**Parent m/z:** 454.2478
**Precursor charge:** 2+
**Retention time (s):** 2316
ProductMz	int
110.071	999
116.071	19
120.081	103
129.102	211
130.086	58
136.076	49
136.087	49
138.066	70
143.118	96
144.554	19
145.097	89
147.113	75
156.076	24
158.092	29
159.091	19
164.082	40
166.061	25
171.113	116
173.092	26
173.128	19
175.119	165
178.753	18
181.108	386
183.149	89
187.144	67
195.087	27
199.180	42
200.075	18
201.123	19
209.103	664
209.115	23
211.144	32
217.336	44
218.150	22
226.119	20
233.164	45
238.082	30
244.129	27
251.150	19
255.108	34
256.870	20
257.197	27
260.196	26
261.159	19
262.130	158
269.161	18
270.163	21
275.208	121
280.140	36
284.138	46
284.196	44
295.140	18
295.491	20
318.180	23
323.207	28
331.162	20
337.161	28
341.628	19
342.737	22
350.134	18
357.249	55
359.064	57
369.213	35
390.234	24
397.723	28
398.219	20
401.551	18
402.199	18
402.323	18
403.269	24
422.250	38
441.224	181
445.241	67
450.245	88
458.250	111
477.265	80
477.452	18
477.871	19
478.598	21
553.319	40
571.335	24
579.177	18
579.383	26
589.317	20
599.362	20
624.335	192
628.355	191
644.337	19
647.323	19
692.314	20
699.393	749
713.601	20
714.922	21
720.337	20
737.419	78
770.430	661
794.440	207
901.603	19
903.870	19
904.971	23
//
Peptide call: HAAGLPWR [0.99]
Modifications: none
Intensity explained: 60%
From protein: Pentatricopeptide repeat (A0A0F7SVY2)
Residues: 308-315
Measured neutral mass: 906.481 Da
Ions assigned: 175.119 -> y1, 458.250 -> y3, 571.335 -> y4, 628.355 -> y5, 699.393 -> y6, 770.430 -> y7, 209.103 -> b2, 280.140 -> b3, 337.161 -> b4, 450.245 -> b5, 158.092 -> y1-17, 441.224 -> y3-17, 262.130 -> b3-18, 181.108 -> a2, 422.250 -> a5, 445.241 -> parent-18^2, 183.149 -> internal-LP-28, 211.144 -> internal-LP, 284.138 -> internal-PW, 110.071 -> H immonium, 159.091 -> W immonium
Another precursor seems to contribute: LGLFSDKK [z=2] - 147.113 -> y1, 171.113 -> b2, 275.208 -> y2, 284.196 -> b3, 390.234 -> y3, 477.265 -> y4, 624.335 -> y5, 737.419 -> y6, 794.440 -> y7

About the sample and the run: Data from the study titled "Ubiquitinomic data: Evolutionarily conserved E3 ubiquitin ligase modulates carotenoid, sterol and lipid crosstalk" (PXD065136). Sample: Phaffia rhodozyma. The sample: strain: CBS 6938; genotype: wild type; material: cells; time: 12 h culture; extract: K-ε-GG ubiquitin remnant peptide enrichment. The protease here was trypsin. Peptides were fragmented with HCD and the spectra were recorded on Q Exactive HF-X.